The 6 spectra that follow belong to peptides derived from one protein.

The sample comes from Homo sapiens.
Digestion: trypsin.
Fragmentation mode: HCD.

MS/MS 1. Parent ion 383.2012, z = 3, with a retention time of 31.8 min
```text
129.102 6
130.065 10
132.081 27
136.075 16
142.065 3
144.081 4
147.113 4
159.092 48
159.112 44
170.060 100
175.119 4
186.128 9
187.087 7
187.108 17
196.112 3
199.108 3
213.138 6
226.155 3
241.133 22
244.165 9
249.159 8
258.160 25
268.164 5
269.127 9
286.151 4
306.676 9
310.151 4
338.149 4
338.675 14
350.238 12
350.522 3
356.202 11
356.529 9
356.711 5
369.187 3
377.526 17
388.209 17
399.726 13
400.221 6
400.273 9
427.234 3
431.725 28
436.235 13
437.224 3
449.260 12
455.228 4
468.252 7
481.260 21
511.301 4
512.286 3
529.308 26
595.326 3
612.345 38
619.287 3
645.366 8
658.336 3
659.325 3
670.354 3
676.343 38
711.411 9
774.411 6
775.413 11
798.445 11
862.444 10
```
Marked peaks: 147.113 is y1 | 244.165 is y2 | 529.308 is y4 | 676.343 is y5 | 338.675 is y5^2 | 775.413 is y6 | 388.209 is y6^2 | 862.444 is y7 | 431.725 is y7^2 | 481.260 is y8^2 | 286.151 is b2 | 619.287 is b5 | 129.102 is y1-H2O | 226.155 is y2-H2O | 511.301 is y4-H2O | 512.286 is y4-NH3 | 612.345 is y5-CH4SO | 658.336 is y5-H2O | 306.676 is y5-CH4SO^2 | 711.411 is y6-CH4SO | 798.445 is y7-CH4SO | 399.726 is y7-CH4SO^2 | 449.260 is y8-CH4SO^2 | 258.160 is a2 | 377.526 is precursor-NH3^3 | 159.092 is immonium W
Call: WVSVM(ox)ERPK
How sure: confident, 99%

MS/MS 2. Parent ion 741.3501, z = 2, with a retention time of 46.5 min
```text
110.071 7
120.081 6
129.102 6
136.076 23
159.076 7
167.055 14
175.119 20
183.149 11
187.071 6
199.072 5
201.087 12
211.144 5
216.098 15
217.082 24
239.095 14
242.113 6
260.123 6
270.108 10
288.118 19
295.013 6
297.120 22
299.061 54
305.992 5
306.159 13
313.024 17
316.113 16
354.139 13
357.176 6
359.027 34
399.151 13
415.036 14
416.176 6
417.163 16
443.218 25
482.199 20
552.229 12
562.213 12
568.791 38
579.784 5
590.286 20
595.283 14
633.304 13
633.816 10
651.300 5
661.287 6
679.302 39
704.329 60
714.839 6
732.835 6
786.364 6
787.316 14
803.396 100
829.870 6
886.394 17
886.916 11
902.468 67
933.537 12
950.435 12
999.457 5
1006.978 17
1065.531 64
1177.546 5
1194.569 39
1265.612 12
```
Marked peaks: 175.119 is y1 | 306.159 is y2 | 443.218 is y3 | 590.286 is y4 | 704.329 is y5 | 803.396 is y6 | 902.468 is y7 | 1065.531 is y8 | 1194.569 is y9 | 1265.612 is y10 | 633.304 is y10^2 | 217.082 is b2 | 288.118 is b3 | 417.163 is b4 | 679.302 is b6 | 786.364 is y6-NH3 | 1177.546 is y9-NH3 | 199.072 is b2-H2O | 270.108 is b3-H2O | 399.151 is b4-H2O | 562.213 is b5-H2O | 661.287 is b6-H2O | 260.123 is a3 | 651.300 is a6 | 732.835 is precursor-NH3^2 | 159.076 is N(deam)A-CO internal | 187.071 is N(deam)A internal | 201.087 is AE internal | 316.113 is N(deam)AE internal | 416.176 is FHM internal | 110.071 is immonium H | 120.081 is immonium F | 136.076 is immonium Y
Call: TN(deam)AEYVVNFHMR
How sure: probable, 90%

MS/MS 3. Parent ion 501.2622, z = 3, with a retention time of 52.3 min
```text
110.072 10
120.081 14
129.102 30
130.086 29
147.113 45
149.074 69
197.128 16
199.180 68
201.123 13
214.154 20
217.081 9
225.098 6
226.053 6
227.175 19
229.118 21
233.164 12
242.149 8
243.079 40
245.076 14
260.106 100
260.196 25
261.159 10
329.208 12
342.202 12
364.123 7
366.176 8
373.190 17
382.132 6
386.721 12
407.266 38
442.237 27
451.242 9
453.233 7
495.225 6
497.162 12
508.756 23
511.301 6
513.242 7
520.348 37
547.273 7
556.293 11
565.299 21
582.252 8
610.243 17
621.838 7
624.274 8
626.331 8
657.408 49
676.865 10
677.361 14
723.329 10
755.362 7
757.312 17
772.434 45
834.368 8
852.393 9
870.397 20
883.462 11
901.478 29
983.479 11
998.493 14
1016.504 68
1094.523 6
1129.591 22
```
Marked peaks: 147.113 is y1 | 260.196 is y2 | 407.266 is y3 | 520.348 is y4 | 657.408 is y5 | 329.208 is y5^2 | 772.434 is y6 | 386.721 is y6^2 | 901.478 is y7 | 451.242 is y7^2 | 1016.504 is y8 | 508.756 is y8^2 | 1129.591 is y9 | 565.299 is y9^2 | 621.838 is y10^2 | 260.106 is b2 | 373.190 is b3 | 129.102 is y1-H2O | 130.086 is y1-NH3 | 883.462 is y7-H2O | 442.237 is y7-H2O^2 | 998.493 is y8-H2O | 556.293 is y9-H2O^2 | 676.865 is y11-H2O^2 | 677.361 is y11-NH3^2 | 243.079 is b2-NH3 | 199.180 is LL-CO internal | 201.123 is LD-CO internal | 214.154 is QL-CO internal | 217.081 is DE-CO internal | 227.175 is LL internal | 229.118 is LD internal | 233.164 is LF-CO internal | 242.149 is QL internal | 245.076 is DE internal | 261.159 is LF internal | 342.202 is LLD internal | 364.123 is EN(deam)H-H2O internal | 366.176 is N(deam)HL internal | 382.132 is EN(deam)H internal | 497.162 is DEN(deam)H internal | 511.301 is HLFI internal | 513.242 is N(deam)HLF internal | 110.072 is immonium H | 120.081 is immonium F
Call: MQLLDEN(deam)HLFIK
How sure: confident, 99%

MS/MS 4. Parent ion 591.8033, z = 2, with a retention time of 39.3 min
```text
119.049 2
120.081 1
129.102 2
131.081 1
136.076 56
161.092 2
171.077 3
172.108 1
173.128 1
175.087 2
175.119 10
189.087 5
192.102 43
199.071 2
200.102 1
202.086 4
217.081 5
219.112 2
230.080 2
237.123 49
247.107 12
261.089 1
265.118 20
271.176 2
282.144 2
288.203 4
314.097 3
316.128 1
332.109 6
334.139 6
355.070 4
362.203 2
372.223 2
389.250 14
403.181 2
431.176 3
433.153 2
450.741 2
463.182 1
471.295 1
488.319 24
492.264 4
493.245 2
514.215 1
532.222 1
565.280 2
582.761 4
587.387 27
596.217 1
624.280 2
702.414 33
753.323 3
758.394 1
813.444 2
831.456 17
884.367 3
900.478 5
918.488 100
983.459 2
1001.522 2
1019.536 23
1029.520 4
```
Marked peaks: 175.119 is y1 | 288.203 is y2 | 389.250 is y3 | 488.319 is y4 | 587.387 is y5 | 702.414 is y6 | 831.456 is y7 | 918.488 is y8 | 1019.536 is y9 | 265.118 is b2 | 596.217 is b5 | 271.176 is y2-NH3 | 372.223 is y3-NH3 | 471.295 is y4-NH3 | 813.444 is y7-H2O | 900.478 is y8-H2O | 450.741 is y8-H2O^2 | 1001.522 is y9-H2O | 247.107 is b2-H2O | 334.139 is b3-H2O | 463.182 is b4-H2O | 237.123 is a2 | 161.092 is TS-CO internal | 171.077 is TS-H2O internal | 189.087 is TS internal | 199.071 is SE-H2O internal | 217.081 is SE internal | 314.097 is SED-H2O internal | 332.109 is SED internal | 431.176 is SEDV internal | 433.153 is TSED internal | 136.076 is immonium Y
Call: YTSEDVVTLR
How sure: confident, 99%

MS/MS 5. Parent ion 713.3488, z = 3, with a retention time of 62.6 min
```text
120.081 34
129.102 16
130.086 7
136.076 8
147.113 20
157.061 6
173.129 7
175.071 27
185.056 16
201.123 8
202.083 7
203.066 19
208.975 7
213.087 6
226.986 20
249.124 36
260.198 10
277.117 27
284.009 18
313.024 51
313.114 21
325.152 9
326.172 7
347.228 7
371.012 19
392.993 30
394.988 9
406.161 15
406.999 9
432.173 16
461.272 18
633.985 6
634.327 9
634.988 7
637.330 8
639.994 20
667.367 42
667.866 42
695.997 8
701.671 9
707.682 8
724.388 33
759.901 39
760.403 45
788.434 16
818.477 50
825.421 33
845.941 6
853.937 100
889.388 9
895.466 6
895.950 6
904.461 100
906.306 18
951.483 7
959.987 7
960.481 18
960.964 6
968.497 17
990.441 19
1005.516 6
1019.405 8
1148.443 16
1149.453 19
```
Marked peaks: 147.113 is y1 | 260.198 is y2 | 347.228 is y3 | 461.272 is y4 | 818.477 is y7 | 667.367 is y11^2 | 724.388 is y12^2 | 759.901 is y13^2 | 825.421 is y14^2 | 853.937 is y15^2 | 904.461 is y16^2 | 968.497 is y17^2 | 203.066 is b2 | 432.173 is b4 | 129.102 is y1-H2O | 130.086 is y1-NH3 | 895.950 is y16-NH3^2 | 185.056 is b2-H2O | 313.114 is b3-H2O | 175.071 is a2 | 173.129 is SL-CO internal | 201.123 is SL internal | 202.083 is NS internal | 213.087 is DP internal | 120.081 is immonium F | 667.866 is y11^2+i | 760.403 is y13^2+i
Call: DSQTGMANPFRDPFINSLK
How sure: confident, 99%

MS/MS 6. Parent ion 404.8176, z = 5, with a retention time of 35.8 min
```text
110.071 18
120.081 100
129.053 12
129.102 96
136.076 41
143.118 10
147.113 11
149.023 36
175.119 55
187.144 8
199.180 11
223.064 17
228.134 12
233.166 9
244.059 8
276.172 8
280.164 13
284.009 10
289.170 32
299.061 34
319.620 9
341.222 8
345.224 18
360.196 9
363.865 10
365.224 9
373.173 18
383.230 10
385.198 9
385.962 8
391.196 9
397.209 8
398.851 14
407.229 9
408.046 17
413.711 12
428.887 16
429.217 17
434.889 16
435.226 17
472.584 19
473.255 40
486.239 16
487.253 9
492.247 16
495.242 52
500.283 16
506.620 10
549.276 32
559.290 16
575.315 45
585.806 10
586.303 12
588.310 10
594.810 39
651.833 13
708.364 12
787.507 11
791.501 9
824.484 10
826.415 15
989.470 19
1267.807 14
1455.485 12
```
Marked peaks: 175.119 is y1 | 345.224 is y3 | 575.315 is y5 | 385.198 is y7^2 | 826.415 is y8 | 413.711 is y8^2 | 989.470 is y9 | 495.242 is y9^2 | 559.290 is y10^2 | 594.810 is y11^2 | 651.833 is y12^2 | 434.889 is y12^3 | 708.364 is y13^2 | 472.584 is y13^3 | 276.172 is b2 | 391.196 is b3 | 492.247 is b4 | 486.239 is y9-H2O^2 | 585.806 is y11-H2O^2 | 586.303 is y11-NH3^2 | 228.134 is IN internal | 110.071 is immonium H | 120.081 is immonium F | 136.076 is immonium Y | 435.226 is y12^3+i
Call: FKDTIINAKYGGHTEAVR
How sure: confident, 99%

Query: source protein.
DET1 homolog (DET1, Q7L5Y6).

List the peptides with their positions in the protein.
DSQTGMANPFRDPFINSLK (278-296), MQLLDENHLFIK (334-345), YTSEDVVTLR (346-355), FKDTIINAKYGGHTEAVR (425-442), WVSVMERPK (472-480), TNAEYVVNFHMR (535-546).

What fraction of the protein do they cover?
Residue count: 80 covered of 550 total (15%).